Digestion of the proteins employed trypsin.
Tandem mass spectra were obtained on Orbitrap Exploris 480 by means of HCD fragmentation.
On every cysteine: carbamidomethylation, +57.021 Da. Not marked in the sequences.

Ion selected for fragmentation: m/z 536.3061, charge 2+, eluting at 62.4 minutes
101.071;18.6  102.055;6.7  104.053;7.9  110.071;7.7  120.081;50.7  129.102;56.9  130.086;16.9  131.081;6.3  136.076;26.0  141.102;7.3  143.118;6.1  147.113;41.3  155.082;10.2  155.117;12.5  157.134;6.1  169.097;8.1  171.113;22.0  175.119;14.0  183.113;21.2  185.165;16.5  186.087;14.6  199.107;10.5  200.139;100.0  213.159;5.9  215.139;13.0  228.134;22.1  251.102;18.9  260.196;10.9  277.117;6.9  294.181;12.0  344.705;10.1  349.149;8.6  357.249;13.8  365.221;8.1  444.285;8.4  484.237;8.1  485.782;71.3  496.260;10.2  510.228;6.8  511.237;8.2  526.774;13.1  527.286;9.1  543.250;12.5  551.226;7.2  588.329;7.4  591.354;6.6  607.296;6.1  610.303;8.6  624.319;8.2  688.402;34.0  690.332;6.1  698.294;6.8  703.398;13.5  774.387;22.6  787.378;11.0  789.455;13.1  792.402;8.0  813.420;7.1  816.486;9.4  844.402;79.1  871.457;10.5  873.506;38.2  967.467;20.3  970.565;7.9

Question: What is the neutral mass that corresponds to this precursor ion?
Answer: The m/z less the proton mass (1.00728), all multiplied by 2, is 1070.598 Da.

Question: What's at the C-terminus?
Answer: Lysine, symbol K.

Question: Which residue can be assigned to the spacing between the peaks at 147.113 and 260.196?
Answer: The separation is 113.083, consistent with leucine or isoleucine (L/I) at residue mass 113.084.

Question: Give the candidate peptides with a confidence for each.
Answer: TPGLNELSIK - 99%

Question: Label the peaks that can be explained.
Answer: 102.055: imm. E; 129.102: y1-H2O; 130.086: y1-NH3; 147.113: y1; 171.113: a2; 199.107: b2; 228.134: a3; 260.196: y2; 485.782: y9 2+; 703.398: y6; 816.486: y7; 873.506: y8; 970.565: y9
Probable second peptide in the scan: NLGYQMAFK (2+, m/z 536.27): 294.181: y2; 365.221: y3; 496.260: y4; 624.319: y5; 787.378: y6; 844.402: y7